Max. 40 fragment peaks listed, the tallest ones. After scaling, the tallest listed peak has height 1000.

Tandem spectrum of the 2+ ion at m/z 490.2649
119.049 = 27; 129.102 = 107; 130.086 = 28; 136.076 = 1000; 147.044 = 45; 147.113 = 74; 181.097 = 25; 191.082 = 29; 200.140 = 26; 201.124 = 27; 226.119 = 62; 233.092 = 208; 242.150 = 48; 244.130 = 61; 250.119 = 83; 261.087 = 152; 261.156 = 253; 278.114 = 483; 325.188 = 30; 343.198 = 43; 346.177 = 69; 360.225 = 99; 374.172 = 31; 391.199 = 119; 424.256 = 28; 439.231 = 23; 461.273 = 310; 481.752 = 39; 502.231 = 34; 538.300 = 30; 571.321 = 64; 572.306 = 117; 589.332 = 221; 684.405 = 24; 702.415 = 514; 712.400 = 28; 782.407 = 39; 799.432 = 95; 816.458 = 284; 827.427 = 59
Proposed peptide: YNLQTVNK
Confidence in the match: 99%
Competing matches: none found
PTMs: none
Calculated monoisotopic mass: 978.5134 Da
Precursor mass error: +1.8 ppm
Backbone bonds with an ion: 7 of 7
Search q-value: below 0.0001
Protein match: Myb-binding protein 1A isoform X3 (Mybbp1a, A0A9J7GDD4)
Position in protein: 117-124
Precursor neutral mass: 978.515 Da
Order not shown by the fragments: none
Matched peaks:
mz,ion
129.102,y1-H2O
130.086,y1-NH3
136.076,Imm-Y
147.113,y1
201.124,int TV
242.150,int LQ
244.130,y2-NH3
250.119,a2
261.087,b2-NH3
261.156,y2
278.114,b2
343.198,y3-NH3
360.225,y3
374.172,b3-NH3
391.199,b3
461.273,y4
481.752,precursor-NH3++
502.231,b4-NH3
571.321,y5-H2O
572.306,y5-NH3
589.332,y5
684.405,y6-H2O
702.415,y6
799.432,y7-NH3
816.458,y7

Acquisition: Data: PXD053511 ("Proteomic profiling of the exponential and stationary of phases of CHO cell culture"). This sample is of Cricetulus griseus origin. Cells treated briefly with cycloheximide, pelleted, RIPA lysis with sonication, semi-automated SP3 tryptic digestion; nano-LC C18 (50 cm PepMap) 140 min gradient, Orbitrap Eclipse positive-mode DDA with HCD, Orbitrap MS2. Experimental condition: strain: CHO-K1GS (non-antibody producing); material: cell pellet; medium: CD FortiCHO with 4 mM L-glutamine; treatment: cycloheximide before harvest; dose: 100 µg/ml for 5 min; time: 96 h (exponential phase). Enzyme used for proteolysis: trypsin. Instrument used: Orbitrap Eclipse. Fragmentation used: HCD.